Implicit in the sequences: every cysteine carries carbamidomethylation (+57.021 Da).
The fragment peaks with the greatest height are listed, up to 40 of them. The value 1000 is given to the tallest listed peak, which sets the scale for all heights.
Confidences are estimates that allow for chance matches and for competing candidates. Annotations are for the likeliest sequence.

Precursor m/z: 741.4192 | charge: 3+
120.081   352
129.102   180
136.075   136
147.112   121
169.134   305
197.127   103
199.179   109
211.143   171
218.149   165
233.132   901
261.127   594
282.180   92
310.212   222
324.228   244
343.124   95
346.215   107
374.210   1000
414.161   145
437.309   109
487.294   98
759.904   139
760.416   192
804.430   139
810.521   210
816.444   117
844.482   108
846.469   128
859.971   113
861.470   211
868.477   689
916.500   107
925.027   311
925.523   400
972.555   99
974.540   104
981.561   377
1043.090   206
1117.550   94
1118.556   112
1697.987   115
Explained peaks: nothing assigned
Hits: unknown
Precursor neutral mass: 2221.236 Da

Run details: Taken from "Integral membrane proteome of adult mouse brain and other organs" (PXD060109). The specimen is from Mus musculus. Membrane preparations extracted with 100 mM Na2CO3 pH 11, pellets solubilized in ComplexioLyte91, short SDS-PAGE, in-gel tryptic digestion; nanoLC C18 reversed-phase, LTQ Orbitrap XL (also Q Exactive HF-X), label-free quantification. Sample details: genotype: wild type; material: forebrain; extract: integral membrane fraction (carbonate-extracted); time: adult. Proteins were digested with trypsin.